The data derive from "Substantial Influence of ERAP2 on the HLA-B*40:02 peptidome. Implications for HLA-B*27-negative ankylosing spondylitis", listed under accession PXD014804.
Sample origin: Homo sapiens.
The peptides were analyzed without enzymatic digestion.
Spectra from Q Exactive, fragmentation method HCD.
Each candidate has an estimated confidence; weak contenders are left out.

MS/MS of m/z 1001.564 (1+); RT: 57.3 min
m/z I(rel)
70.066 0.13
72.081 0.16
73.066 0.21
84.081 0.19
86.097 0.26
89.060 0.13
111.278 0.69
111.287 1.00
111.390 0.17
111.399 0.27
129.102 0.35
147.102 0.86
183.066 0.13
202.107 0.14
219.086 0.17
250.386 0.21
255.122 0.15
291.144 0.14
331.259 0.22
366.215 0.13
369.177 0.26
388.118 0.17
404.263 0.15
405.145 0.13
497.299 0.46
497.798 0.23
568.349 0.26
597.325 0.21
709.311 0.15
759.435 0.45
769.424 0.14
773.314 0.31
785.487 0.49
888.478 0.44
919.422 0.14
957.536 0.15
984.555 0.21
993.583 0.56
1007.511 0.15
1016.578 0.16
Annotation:
759.435 → y7
888.478 → y8
984.555 → precursor-NH3
86.097 → immonium L/I
Best hit: IEAALRESL
Confidence: probable, 90%
PTMs: none; Molecular formula: C43H76N12O15; Monoisotopic mass: 1000.5553 Da; Cleavages seen: 2 of 8; Protein match: G1/S-specific cyclin-D3 (CCND3, P30281); Position in protein: 247-255; Precursor neutral mass: 1000.557 Da